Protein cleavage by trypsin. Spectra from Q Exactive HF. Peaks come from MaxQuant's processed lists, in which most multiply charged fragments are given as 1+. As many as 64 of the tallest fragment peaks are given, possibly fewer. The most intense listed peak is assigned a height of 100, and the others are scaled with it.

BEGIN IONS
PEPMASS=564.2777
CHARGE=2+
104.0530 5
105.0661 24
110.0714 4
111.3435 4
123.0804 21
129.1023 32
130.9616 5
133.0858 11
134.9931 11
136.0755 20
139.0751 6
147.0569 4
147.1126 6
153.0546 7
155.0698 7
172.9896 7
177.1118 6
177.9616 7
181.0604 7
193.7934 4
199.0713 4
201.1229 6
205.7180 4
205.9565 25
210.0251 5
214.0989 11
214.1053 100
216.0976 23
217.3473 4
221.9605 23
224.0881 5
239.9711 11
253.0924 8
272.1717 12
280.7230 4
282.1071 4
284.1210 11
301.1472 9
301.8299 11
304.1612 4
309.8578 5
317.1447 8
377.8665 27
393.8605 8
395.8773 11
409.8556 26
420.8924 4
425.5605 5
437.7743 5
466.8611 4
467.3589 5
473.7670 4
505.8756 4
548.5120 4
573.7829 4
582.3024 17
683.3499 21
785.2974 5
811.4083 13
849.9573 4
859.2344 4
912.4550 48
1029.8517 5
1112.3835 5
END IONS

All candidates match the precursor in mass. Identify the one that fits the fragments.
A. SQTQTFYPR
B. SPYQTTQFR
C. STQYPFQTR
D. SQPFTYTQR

The peptide is SQTQTFYPR (A).

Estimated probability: 0.99
Fragment matches: 272.1717: y2 | 582.3024: y4 | 683.3499: y5 | 811.4083: y6 | 912.4550: y7 | 216.0976: b2 | 317.1447: b3 | 199.0713: b2-NH3 | 136.0755: Imm-Y